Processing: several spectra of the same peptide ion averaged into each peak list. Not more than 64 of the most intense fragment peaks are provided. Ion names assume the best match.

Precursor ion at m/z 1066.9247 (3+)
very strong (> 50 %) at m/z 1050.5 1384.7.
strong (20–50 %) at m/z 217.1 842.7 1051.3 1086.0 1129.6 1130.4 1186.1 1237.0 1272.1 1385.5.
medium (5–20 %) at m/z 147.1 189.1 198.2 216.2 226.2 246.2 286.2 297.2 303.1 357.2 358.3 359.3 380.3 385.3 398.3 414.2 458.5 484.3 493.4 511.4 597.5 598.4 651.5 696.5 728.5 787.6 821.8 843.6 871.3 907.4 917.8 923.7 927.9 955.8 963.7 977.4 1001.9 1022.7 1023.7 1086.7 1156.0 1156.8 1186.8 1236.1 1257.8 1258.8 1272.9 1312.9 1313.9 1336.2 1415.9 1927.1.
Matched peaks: y1 +K 147.1; y2 +V 246.2; y3 +L 359.3; y4 +V 458.5; y8 842.7; y9 +L 955.8; y12 +PLF 1312.9; y18²⁺ 1001.9; y19²⁺ +P 1050.5; y20²⁺ +A 1086.0; y21²⁺ +S 1129.6; y22²⁺ +L 1186.1; y23²⁺ +T 1236.1; y24²⁺ +A 1272.1; y25²⁺ +Q 1336.2; y26²⁺ +P 1384.7; b2 +SE 217.1; b3-H2O 286.2; b4-H2O 414.2; b5-H2O 511.4; a2 189.1; y8 13C 843.6; y12 13C 1313.9
First choice: SESQPQATLSAPPRPPELPLFLPGMVVLVK [very strong, 99%]
Bond coverage: 17 of 29

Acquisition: Sample origin: Zea mays. The technique used to fragment the peptides was HCD. Low-resolution MS/MS; allow 0.5 m/z on fragment masses.